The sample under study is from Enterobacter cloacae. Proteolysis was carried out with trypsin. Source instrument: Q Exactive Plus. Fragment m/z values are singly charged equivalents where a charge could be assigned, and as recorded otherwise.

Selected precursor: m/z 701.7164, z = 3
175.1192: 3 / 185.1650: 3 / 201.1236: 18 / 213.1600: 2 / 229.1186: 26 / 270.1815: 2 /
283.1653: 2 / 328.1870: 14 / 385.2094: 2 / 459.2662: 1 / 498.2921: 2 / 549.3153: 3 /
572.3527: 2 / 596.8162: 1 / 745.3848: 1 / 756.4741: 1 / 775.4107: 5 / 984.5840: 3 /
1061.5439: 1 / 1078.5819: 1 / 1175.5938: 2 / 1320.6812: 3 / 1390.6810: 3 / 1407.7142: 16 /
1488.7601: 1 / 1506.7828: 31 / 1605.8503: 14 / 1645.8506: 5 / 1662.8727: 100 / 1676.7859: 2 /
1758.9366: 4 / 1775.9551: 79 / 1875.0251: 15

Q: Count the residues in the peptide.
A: Length: 18 residues.

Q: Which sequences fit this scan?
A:
* DLVLGVVSQNFRPEFINR (prob. 0.99)

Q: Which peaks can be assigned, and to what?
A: 175.1192 [y1]; 185.1650 [internal-LV-CO]; 201.1236 [a2]; 213.1600 [internal-LV]; 229.1186 [b2]; 270.1815 [internal-VLG]; 328.1870 [b3]; 498.2921 [b5]; 549.3153 [y4]; 596.8162 [y9(2+)]; 745.3848 [y12-NH3(2+)]; 775.4107 [y6]; 1061.5439 [y8-NH3]; 1078.5819 [y8]; 1175.5938 [y9-NH3]; 1320.6812 [y10]; 1390.6810 [y11-NH3]; 1407.7142 [y11]; 1488.7601 [y12-H2O]; 1506.7828 [y12]; 1605.8503 [y13]; 1645.8506 [y14-NH3]; 1662.8727 [y14]; 1758.9366 [y15-NH3]; 1775.9551 [y15]; 1875.0251 [y16]

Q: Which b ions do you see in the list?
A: b2, b3 and b5.